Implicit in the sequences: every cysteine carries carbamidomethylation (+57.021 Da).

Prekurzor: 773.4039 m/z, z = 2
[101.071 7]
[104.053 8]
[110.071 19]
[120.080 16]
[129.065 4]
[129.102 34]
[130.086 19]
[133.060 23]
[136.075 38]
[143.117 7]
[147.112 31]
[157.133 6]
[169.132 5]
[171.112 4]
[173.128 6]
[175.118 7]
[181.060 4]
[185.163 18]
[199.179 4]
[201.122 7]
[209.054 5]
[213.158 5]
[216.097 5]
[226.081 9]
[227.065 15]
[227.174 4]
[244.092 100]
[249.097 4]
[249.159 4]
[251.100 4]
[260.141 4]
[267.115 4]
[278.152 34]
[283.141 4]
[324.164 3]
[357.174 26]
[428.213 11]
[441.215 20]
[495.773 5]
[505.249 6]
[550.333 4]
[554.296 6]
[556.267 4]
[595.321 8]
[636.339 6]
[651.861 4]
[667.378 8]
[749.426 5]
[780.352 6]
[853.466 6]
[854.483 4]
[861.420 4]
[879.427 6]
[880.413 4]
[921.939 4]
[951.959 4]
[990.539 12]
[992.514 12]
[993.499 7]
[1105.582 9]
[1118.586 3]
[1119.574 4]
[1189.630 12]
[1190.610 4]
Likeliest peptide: DQIAQHSVLLYMK - 99%
PTMs: none
Calculated monoisotopic mass: 1544.8021 Da
Cleavages seen: 10 of 12
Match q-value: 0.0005
Observed mass: 1544.793 Da
Fragment matches: 147.112 -> y1, 278.152 -> y2, 441.215 -> y3, 554.296 -> y4, 667.378 -> y5, 990.539 -> y8, 495.773 -> y8++, 1118.586 -> y9, 1189.630 -> y10, 595.321 -> y10++, 651.861 -> y11++, 244.092 -> b2, 357.174 -> b3, 428.213 -> b4, 556.267 -> b5, 780.352 -> b7, 879.427 -> b8, 992.514 -> b9, 1105.582 -> b10, 129.102 -> y1-H2O, 130.086 -> y1-NH3, 260.141 -> y2-H2O, 749.426 -> y6-NH3, 226.081 -> b2-H2O, 227.065 -> b2-NH3, 861.420 -> b8-H2O, 216.097 -> a2, 185.163 -> internal VL-CO, 199.179 -> internal LL-CO, 213.158 -> internal VL, 227.174 -> internal LL, 324.164 -> internal HSV, 101.071 -> Imm-Q, 104.053 -> Imm-M, 110.071 -> Imm-H, 136.075 -> Imm-Y

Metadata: Protease for the digest: trypsin. Data were collected with HCD fragmentation on Q Exactive.